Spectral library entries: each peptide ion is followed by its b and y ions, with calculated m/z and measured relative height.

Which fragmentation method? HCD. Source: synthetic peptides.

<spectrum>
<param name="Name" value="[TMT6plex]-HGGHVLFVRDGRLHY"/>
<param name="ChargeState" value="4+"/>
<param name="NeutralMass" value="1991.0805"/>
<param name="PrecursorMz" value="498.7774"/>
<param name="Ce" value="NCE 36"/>
<mz>182.081 184.118 212.629 241.140 309.669 319.140 323.177 359.203 367.229 411.579 415.745 424.251 432.224 481.272 489.280 504.613 508.275 520.962 542.627 558.656 581.809 588.325 604.343 618.331 638.352 645.347 674.378 687.886 756.415 760.374 784.926 813.437</mz>
<rel>10 10 9 5 85 11 4 16 14 1 6 20 3 82 4 10 5 5 3 1 27 3 3 29 100 11 3 72 3 5 2 6</rel>
<assignment>"y1" "b1²⁺" "b2²⁺" "b3²⁺" "b4²⁺" "y2" "y5²⁺" "b5²⁺" "b1" "b9³⁺" "b6²⁺" "b2" "y3" "b3" "b7²⁺" "y12³⁺" "y8²⁺" "b12³⁺" "y14³⁺" "b13³⁺" "y9²⁺" "y4" "b14³⁺" "b4" "y10²⁺" "y5" "b10²⁺" "y11²⁺" "y12²⁺" "y6" "y13²⁺" "y14²⁺"</assignment>
</spectrum>

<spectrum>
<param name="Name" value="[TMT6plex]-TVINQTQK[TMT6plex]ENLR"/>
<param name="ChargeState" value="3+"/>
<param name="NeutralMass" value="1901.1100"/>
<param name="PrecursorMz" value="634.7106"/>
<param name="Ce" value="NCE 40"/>
<mz>175.119 288.203 331.218 402.246 430.286 444.777 508.806 531.289 543.370 559.330 623.359 657.413 680.381 686.422 736.923 750.943 785.472 786.457 807.964 864.506 886.520 888.546 1014.578 1016.605 1117.653 1359.754 1472.838</mz>
<rel>64 12 64 27 100 5 5 10 61 9 12 38 22 9 26 13 14 25 16 27 9 9 7 4 8 10 4</rel>
<assignment>"y1" "y2" "b1" "y3" "b2" "y5²⁺" "y6²⁺" "y4" "b3" "y7²⁺" "y8²⁺" "b4" "y9²⁺" "b8²⁺" "y10²⁺" "b9²⁺" "b5" "y11²⁺" "b10²⁺" "b11²⁺" "b6" "y5" "b7" "y6" "y7" "y9" "y10"</assignment>
</spectrum>

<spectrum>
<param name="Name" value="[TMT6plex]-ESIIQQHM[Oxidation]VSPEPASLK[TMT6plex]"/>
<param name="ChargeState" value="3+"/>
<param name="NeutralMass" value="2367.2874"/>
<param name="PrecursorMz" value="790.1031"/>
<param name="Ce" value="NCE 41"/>
<mz>359.213 372.744 376.276 446.245 489.360 533.298 559.329 576.392 606.816 647.429 672.413 744.482 800.472 873.524 928.530 970.577 1057.609 1065.589 1156.677</mz>
<rel>23 4 68 45 25 32 100 34 8 12 85 77 69 4 54 21 8 3 4</rel>
<assignment>"b1" "y5²⁺" "y1" "b2" "y2" "b7²⁺" "b3" "y3" "b8²⁺" "y4" "b4" "y5" "b5" "y6" "b6" "y7" "y8" "b7" "y9"</assignment>
</spectrum>

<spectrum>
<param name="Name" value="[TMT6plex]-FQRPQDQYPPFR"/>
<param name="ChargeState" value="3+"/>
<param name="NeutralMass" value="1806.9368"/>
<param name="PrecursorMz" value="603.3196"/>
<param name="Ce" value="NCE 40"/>
<mz>175.119 258.650 322.187 331.203 377.239 379.729 419.240 443.758 501.272 505.297 516.293 565.301 574.280 646.833 652.331 661.398 679.356 695.359 716.360 743.886 758.451 807.415 817.420 922.442 1001.537 1129.595 1147.553 1292.658</mz>
<rel>100 7 5 12 26 2 23 7 92 24 70 90 3 54 2 4 19 12 3 2 3 37 9 13 9 7 32 4</rel>
<assignment>"y1" "y4²⁺" "y2" "b3²⁺" "b1" "b4²⁺" "y3" "b5²⁺" "b6²⁺" "b2" "y4" "b7²⁺" "y9²⁺" "b8²⁺" "y10²⁺" "b3" "y5" "b9²⁺" "y11²⁺" "b10²⁺" "b4" "y6" "b11²⁺" "y7" "b6" "b7" "y9" "b8"</assignment>
</spectrum>

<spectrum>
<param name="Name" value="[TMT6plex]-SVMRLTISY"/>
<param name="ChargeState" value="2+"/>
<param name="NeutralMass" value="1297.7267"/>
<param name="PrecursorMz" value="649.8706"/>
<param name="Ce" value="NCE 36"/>
<mz>182.081 269.113 317.202 352.210 408.752 416.271 459.276 515.818 547.311 559.334 752.430 883.471 917.544 982.539 1030.628</mz>
<rel>76 94 33 65 12 53 57 53 59 100 14 47 25 57 16</rel>
<assignment>"y1" "y2" "b1" "b4²⁺" "b5²⁺" "b2" "b6²⁺" "b7²⁺" "b3" "b8²⁺" "y6" "y7" "b6" "y8" "b7"</assignment>
</spectrum>

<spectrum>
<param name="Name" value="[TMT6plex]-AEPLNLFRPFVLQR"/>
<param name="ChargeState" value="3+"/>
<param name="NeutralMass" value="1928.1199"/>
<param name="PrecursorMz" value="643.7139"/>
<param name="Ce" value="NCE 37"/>
<mz>175.119 301.207 303.178 380.229 416.262 430.250 458.280 515.330 527.303 531.814 585.845 588.356 640.387 645.378 662.398 707.906 750.446 754.430 757.440 759.451 813.982 814.967 867.514 878.011 1014.582</mz>
<rel>65 16 4 10 8 65 4 8 18 4 33 6 29 2 8 24 75 57 57 100 41 22 20 43 6</rel>
<assignment>"y1" "b1" "y2" "y6²⁺" "y3" "b2" "y7²⁺" "y4" "b3" "y8²⁺" "b8²⁺" "y9²⁺" "b4" "y10²⁺" "y5" "b10²⁺" "y12²⁺" "b5" "b11²⁺" "y6" "b12²⁺" "y13²⁺" "b6" "b13²⁺" "b7"</assignment>
</spectrum>

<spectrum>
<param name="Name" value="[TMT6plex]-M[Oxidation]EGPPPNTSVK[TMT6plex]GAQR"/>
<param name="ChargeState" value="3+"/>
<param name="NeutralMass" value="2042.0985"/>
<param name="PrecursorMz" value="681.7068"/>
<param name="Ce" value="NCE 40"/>
<mz>175.119 303.178 374.215 377.206 394.751 431.236 444.285 487.801 506.248 538.325 563.270 595.346 643.873 692.399 740.925 769.436 788.494 833.957 835.453 887.562 935.001 974.594 1075.642 1189.685 1286.738 1383.791 1480.843 1537.865</mz>
<rel>83 9 2 22 9 39 11 24 20 17 91 4 39 96 76 85 24 41 2 17 4 30 26 26 100 91 9 7</rel>
<assignment>"y1" "y2" "y3" "b1" "y5²⁺" "y4" "y6²⁺" "y7²⁺" "b2" "y8²⁺" "b3" "y9²⁺" "y10²⁺" "y11²⁺" "y12²⁺" "y13²⁺" "y5" "y14²⁺" "b12²⁺" "y6" "b14²⁺" "y7" "y8" "y9" "y10" "y11" "y12" "y13"</assignment>
</spectrum>

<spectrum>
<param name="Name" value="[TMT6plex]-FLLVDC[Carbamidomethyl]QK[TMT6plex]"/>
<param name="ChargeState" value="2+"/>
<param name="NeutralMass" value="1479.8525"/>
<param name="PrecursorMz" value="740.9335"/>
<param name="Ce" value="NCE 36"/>
<mz>376.276 377.239 490.323 504.334 603.407 664.365 702.475 779.392 817.502 878.460 977.533 991.544 1104.628</mz>
<rel>40 100 96 19 83 85 33 56 58 45 8 34 29</rel>
<assignment>"y1" "b1" "b2" "y2" "b3" "y3" "b4" "y4" "b5" "y5" "b6" "y6" "y7"</assignment>
</spectrum>

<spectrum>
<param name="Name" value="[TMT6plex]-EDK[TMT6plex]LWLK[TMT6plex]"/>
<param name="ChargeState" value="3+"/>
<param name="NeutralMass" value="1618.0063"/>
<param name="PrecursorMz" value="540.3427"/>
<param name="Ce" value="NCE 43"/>
<mz>359.213 376.276 416.252 472.794 474.240 489.360 565.834 573.394 622.376 630.908 675.439 788.523 831.498 944.582 1130.661</mz>
<rel>32 100 38 45 99 72 43 47 16 15 48 17 6 7 2</rel>
<assignment>"b1" "y1" "b3²⁺" "b4²⁺" "b2" "y2" "b5²⁺" "y5²⁺" "b6²⁺" "y6²⁺" "y3" "y4" "b3" "b4" "b5"</assignment>
</spectrum>